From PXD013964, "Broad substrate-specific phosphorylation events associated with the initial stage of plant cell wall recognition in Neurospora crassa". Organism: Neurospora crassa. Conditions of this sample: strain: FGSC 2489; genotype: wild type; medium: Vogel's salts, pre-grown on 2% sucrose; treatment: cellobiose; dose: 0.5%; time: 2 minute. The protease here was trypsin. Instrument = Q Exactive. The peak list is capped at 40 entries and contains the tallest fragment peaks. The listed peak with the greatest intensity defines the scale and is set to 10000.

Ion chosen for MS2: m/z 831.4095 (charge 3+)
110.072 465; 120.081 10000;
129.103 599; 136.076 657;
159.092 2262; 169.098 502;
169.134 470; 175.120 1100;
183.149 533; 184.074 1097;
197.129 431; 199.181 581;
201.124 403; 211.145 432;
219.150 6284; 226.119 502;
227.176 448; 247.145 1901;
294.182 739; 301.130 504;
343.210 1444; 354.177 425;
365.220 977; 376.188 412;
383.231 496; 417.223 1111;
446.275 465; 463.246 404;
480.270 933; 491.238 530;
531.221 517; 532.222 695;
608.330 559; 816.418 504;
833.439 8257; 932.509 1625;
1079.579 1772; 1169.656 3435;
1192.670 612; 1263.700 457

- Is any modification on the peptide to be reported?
  Nope.

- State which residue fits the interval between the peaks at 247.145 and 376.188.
  The gap amounts to 129.043; the matching residue is glutamate (E) at residue mass 129.043.

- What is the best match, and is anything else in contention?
  1) FVESGFWNFDALFVPQQHPAR 99%

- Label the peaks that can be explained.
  {"imm. H": 110.072, "imm. F": 120.081, "imm. W": 159.092, "internal PA": 169.098, "internal VP-CO": 169.134, "y1": 175.120, "internal VP": 197.129, "a2": 219.150, "internal PQ": 226.119, "b2": 247.145, "internal WN": 301.130, "y3": 343.210, "internal PQQ": 354.177, "b3": 376.188, "y7^2+": 417.223, "y4-NH3": 463.246, "y4": 480.270, "internal PQQH": 491.238, "y5": 608.330, "y7-NH3": 816.418, "y7": 833.439, "y8": 932.509, "y9": 1079.579, "y10": 1192.670, "y11": 1263.700}

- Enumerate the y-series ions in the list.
  y1, y3, y4, y5, y7, y8, y9, y10 and y11.

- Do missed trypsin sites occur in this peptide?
  Zero missed sites.

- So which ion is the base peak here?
  mz=120.081; ion=imm. F; description=the immonium ion of phenylalanine